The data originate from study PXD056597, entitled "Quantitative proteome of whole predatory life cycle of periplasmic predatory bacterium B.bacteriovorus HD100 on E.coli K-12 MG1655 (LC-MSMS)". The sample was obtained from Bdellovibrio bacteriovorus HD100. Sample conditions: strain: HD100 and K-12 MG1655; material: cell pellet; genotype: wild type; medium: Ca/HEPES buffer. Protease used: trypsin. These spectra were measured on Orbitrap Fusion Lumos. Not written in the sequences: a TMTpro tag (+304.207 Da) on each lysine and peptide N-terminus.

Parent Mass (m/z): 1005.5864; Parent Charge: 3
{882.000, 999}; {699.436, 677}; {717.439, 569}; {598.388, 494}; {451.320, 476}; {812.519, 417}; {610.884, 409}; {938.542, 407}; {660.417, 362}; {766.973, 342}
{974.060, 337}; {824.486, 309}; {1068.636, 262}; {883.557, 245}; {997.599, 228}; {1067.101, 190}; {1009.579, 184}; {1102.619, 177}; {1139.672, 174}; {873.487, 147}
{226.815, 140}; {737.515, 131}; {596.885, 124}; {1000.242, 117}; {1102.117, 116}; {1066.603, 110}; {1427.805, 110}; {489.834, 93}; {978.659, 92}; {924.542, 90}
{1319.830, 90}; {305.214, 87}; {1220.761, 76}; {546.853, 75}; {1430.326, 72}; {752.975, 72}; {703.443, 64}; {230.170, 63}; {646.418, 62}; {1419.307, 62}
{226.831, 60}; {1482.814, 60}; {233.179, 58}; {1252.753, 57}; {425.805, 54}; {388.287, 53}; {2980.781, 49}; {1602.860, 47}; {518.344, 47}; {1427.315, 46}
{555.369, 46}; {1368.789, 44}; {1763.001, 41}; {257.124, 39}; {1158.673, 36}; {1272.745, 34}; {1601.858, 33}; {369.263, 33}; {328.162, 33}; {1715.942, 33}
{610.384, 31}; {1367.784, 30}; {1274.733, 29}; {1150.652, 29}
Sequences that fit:
1. KLQGGQVNVDDLAANALTFK | 0.99
Elemental formula: C116[13C]21H227N29[15N]6O39
Calculated monoisotopic mass: 3013.7382 Da
Precursor error: -0.3 ppm
Cleavages seen: 19 of 19
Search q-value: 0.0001
Source protein: Alanine--tRNA ligase (alaS, P61698)
Residues: 779-798
Measured neutral mass: 3013.737 Da
Residues the ladder does not order: none
Ions assigned:
451.320	y(1)+
598.388	y(2)+
699.436	y(3)+
812.519	y(4)+
883.557	y(5)+
997.599	y(6)+
1068.636	y(7)+
1139.672	y(8)+
1252.753	y(9)+
1367.784	y(10)+
1482.814	y(11)+
737.515	b(1)+
369.263	b(1)++
425.805	b(2)++
978.659	b(3)+
489.834	b(3)++
518.344	b(4)++
546.853	b(5)++
1220.761	b(6)+
610.884	b(6)++
1319.830	b(7)+
660.417	b(7)++
717.439	b(8)++
766.973	b(9)++
824.486	b(10)++
1763.001	b(11)+
882.000	b(11)++
938.542	b(12)++
974.060	b(13)++
1009.579	b(14)++
1066.603	b(15)++
1102.117	b(16)++
873.487	b(11)-NH3++
257.124	internal-AAN
328.162	internal-AANA
305.214	cleaved tag
1067.101	b(15)++ M+1
1102.619	b(16)++ M+1
1368.789	y(10)+ M+1